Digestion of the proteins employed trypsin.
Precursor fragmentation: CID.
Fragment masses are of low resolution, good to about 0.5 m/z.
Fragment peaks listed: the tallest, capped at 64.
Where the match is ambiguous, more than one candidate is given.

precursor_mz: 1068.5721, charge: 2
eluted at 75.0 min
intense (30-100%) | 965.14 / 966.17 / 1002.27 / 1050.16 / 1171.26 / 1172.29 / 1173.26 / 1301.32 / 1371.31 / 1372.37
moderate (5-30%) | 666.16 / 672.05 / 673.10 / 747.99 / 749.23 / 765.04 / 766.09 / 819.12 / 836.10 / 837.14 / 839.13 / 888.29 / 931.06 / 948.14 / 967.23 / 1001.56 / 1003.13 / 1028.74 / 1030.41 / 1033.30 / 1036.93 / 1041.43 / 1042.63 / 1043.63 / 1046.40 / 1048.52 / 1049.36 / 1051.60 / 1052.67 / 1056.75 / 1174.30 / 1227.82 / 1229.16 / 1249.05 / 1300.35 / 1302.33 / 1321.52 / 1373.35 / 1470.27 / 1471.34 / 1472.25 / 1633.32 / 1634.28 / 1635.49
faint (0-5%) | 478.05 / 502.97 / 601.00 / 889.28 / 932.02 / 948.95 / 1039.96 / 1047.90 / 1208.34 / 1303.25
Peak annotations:
- 601.00: y5
- 888.29: y8 +ADT
- 1171.26: y11 +PSV
- 1300.35: y12 +E
- 1371.31: y13 +A
- 502.97: b4
- 666.16: b5 +Y
- 765.04: b6 +V
- 836.10: b7 +A
- 965.14: b8 +E
- 747.99: b6-17
- 819.12: b7-17
- 948.14: b8-17
- 1301.32: b12-18
- 766.09: b6 isotope
- 889.28: y8 isotope
- 948.95: b8-17 isotope
- 966.17: b8 isotope
- 1172.29: y11 isotope
- 1372.37: y13 isotope
Peptide call: FQQVYVAEPSVADTISILR - fairly confident, 90%
Modified residues: none
Elemental formula: C97H154N24O30
Calculated monoisotopic mass: 2135.1263 Da
Error: +1.6 ppm
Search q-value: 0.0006